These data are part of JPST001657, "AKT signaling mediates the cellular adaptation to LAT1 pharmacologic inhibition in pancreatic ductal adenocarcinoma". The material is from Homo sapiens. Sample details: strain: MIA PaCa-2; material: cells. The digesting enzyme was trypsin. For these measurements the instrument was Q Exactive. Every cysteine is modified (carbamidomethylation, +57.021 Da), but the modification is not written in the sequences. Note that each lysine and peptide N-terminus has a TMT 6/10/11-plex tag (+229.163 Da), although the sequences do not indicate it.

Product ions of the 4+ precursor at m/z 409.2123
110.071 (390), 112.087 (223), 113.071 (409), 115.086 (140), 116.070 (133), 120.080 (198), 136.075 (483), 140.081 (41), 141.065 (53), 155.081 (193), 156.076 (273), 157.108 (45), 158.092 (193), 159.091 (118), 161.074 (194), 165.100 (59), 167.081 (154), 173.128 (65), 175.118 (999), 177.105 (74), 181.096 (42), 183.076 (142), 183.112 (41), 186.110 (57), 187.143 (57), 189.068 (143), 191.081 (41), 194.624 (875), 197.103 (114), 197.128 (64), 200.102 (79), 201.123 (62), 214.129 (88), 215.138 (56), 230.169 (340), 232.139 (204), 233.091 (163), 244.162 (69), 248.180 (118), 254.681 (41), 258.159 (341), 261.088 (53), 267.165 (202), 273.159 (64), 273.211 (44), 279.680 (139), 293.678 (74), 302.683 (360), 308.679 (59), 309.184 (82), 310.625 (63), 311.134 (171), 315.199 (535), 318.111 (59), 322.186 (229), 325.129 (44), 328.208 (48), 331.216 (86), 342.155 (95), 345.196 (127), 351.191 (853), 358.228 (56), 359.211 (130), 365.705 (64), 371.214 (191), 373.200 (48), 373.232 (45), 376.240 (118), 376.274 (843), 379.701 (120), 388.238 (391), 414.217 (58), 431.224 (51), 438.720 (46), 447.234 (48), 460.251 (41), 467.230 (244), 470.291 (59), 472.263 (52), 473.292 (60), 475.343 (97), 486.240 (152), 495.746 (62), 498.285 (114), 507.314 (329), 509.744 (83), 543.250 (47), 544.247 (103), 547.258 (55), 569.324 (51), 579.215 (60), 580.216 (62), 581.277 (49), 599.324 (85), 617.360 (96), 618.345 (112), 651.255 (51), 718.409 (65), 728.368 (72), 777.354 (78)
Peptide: ERAN(+0.98)GMELDGRR
Estimated probability: 0.98
Other candidates: none in contention
Modified residues: deamidation on N4
Molecular formula: C62[13C]4H113N22[15N]O23S
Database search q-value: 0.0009
What each peak is: y1 at 175.118 | y3++ at 194.624 | b4++ at 351.191 | y3 at 388.238 | b2++ at 258.159 | tag ion at 230.169 | y8++ at 467.230 | imm. R-NH3 at 112.087 | y1-NH3 at 158.092 | y3-NH3 at 371.214 | y4-NH3 at 486.240 | b1 at 359.211 | b5++ at 379.701 | b2-NH3 at 498.285 | y2 at 331.216 | y5-NH3 at 599.324 | b7++ at 509.744 | b3++ at 293.678 | y6-NH3 at 728.368 | int(GME) at 318.111 | y5++ at 308.679 | y3-NH3++ at 186.110 | b3-NH3 at 569.324 | y6++ at 373.200 | y7++ at 438.720 | y1-H2O at 157.108